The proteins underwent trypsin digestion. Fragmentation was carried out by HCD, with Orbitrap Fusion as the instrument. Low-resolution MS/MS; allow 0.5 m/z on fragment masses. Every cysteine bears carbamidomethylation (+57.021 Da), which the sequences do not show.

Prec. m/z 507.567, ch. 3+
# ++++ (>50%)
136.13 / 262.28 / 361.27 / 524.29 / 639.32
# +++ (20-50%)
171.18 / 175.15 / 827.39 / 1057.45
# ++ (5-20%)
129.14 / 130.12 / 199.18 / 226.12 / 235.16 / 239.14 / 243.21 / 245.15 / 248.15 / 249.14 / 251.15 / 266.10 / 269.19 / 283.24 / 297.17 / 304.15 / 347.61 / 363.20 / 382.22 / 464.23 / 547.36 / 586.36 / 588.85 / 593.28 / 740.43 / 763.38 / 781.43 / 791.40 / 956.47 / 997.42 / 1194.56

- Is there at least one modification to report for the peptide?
  Modifications to report: none.

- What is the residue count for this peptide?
  Residue count: 13.

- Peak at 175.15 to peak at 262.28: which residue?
  The gap comes to 87.13. The residue that fits is serine (S), residue mass 87.03.

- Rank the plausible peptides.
  TPQHTESTDYVSR
Match confidence: 0.99
Other contenders: none close

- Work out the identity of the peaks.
  524.29 y4, 361.27 y3, 639.32 y5, 136.13 immonium Y, 262.28 y2, 827.39 y7, 171.18 a2, 175.15 y1, 1057.45 y9, 740.43 y6, 464.23 b4, 199.18 b2, 763.38 b7-18, 245.15 y2-17, 382.22 b7-18^2, 547.36 b5-18, 997.42 b9, 283.24 b5^2, 956.47 y8, 781.43 b7, 1194.56 y10, 347.61 b6^2, 588.85 y10-18^2

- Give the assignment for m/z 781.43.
  What appears at m/z 781.43 is b7, namely the first 7 residues (TPQHTES), charge 1+.

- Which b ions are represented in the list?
  b2, b4, b5, b6, b7 and b9.

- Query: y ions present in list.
  y1, y2, y3, y4, y5, y6, y7, y8, y9 and y10.

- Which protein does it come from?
  Uncharacterized protein (AB1Y20_020110, A0AB34JU89), residues 73 to 85.